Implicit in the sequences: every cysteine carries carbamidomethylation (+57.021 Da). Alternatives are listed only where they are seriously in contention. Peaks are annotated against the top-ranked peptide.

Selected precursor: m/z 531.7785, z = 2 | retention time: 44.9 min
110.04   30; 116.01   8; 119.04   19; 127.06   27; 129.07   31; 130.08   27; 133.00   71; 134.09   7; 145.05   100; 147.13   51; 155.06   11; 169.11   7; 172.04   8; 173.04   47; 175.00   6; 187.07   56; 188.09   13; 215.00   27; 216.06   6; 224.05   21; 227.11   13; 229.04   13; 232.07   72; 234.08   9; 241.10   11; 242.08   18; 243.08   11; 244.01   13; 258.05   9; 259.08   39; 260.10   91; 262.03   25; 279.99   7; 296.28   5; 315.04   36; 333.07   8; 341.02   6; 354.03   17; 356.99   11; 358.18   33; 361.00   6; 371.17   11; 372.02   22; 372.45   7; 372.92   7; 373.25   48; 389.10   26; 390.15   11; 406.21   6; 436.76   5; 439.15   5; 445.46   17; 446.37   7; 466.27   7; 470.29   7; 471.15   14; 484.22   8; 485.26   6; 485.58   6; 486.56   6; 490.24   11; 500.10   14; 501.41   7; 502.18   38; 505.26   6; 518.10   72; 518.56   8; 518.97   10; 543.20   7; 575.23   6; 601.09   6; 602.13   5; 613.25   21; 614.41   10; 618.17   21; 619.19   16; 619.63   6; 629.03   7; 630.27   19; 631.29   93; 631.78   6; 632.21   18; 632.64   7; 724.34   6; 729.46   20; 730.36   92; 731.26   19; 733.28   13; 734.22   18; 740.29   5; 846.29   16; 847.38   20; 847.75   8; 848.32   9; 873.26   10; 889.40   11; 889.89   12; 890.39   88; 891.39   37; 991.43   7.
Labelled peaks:
* 129.07 = y1-H2O
* 145.05 = a2
* 147.13 = y1
* 155.06 = b2-H2O
* 173.04 = b2
* 242.08 = y2-H2O
* 260.10 = y2
* 315.04 = b3-H2O
* 333.07 = b3
* 373.25 = y3
* 484.22 = y4-H2O
* 502.18 = y4
* 543.20 = b5-H2O
* 613.25 = y5-H2O
* 614.41 = y5-H2O isotope
* 631.29 = y5
* 730.36 = y6
* 731.26 = y6 isotope
* 890.39 = y7
* 891.39 = y7 isotope
* 991.43 = y8
Possible peptides:
1. ATCVEQ[Deamidated]ILK | 0.99
Calculated mass: 1061.5427 Da
Mass error: -0.2 ppm
Bond coverage: 8 of 8
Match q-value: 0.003
Observed mass: 1061.542 Da

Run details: The digestion used trypsin. These are HCD spectra. Fragment tolerance: 0.5 m/z.